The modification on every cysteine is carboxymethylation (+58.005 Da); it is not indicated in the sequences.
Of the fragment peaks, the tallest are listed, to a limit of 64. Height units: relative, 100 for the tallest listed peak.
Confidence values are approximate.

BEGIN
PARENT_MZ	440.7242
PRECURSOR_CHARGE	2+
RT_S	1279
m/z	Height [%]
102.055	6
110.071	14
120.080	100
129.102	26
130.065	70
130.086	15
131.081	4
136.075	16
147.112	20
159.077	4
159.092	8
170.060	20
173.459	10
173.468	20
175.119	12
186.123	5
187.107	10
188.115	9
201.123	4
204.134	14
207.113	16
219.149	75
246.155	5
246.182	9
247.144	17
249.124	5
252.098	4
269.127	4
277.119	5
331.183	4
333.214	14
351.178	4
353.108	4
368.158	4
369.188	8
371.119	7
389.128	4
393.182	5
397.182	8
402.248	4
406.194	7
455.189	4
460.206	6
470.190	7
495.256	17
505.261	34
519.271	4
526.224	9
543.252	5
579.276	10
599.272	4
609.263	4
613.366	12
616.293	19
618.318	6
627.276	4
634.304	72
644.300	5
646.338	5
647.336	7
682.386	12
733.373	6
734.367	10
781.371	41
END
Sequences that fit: {"VFEGDSVK": "secure, 99%"}
Chemical formula: C39H61N9O14
Calculated monoisotopic mass: 879.4338 Da
Precursor error: +0.1 ppm
Intensity explained: 52%
Cleavages seen: 6 of 7
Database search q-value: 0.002
Stretches of unproven order: G4-D5
Peak assignments: 147.112 is y1 | 246.182 is y2 | 333.214 is y3 | 505.261 is y5 | 634.304 is y6 | 781.371 is y7 | 247.144 is b2 | 129.102 is y1-H2O | 130.086 is y1-NH3 | 616.293 is y6-H2O | 219.149 is a2 | 187.107 is int. SV | 249.124 is int. FE-CO | 277.119 is int. FE | 389.128 is int. EGDS | 102.055 is Imm-E | 120.080 is Imm-F

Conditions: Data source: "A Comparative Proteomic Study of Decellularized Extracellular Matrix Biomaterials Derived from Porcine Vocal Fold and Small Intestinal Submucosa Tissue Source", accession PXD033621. The sample analysed here came from Sus scrofa. Conditions of this sample: material: vocal fold; treatment: native (not decellularized). The protease here was trypsin. The mass spectrometer was Orbitrap Fusion.